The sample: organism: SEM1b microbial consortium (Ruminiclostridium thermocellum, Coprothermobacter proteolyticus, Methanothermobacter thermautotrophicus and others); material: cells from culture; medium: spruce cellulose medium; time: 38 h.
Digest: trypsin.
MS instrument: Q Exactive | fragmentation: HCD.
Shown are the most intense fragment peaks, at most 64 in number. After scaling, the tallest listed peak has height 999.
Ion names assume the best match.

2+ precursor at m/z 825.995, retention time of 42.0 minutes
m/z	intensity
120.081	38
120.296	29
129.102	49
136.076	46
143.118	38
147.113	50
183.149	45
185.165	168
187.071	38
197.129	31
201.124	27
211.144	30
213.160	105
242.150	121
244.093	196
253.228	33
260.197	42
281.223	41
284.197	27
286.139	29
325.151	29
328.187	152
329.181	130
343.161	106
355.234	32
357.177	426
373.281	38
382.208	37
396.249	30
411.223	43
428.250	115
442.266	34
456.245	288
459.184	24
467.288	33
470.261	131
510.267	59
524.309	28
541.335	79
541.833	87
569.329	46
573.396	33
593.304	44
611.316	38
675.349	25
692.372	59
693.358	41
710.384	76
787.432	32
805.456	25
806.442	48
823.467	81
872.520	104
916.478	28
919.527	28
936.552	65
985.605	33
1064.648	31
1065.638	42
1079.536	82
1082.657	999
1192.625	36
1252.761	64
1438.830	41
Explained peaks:
* 147.113 = y1
* 260.197 = y2
* 373.281 = y3
* 573.396 = y5
* 872.520 = y8
* 985.605 = y9
* 1082.657 = y10
* 541.833 = y10(2+)
* 1252.761 = y12
* 1438.830 = y14
* 213.160 = b2
* 328.187 = b3
* 456.245 = b5
* 569.329 = b6
* 129.102 = y1-H2O
* 428.250 = y8-NH3(2+)
* 1064.648 = y10-H2O
* 1065.638 = y10-NH3
* 185.165 = a2
* 541.335 = a6
* 183.149 = internal IP-CO
* 187.071 = internal DA
* 201.124 = internal TV
* 211.144 = internal IP
* 242.150 = internal AGI
* 244.093 = internal DAG
* 286.139 = internal VDA
* 329.181 = internal QTV
* 343.161 = internal VDAG
* 357.177 = internal DAGI
* 382.208 = internal PLGN
* 442.266 = internal QTVL
* 510.267 = internal PLGNQ
* 611.316 = internal PLGNQT
Peptide: IVDAGIPLGNQTVLLK, secure, 99%
Modifications: none | Intensity explained: 75% | Taxon: Thermoclostridium stercorarium | Neutral mass: 1649.975 Da | Stretches of unproven order: I1-V2, G9-Q11, T12-V13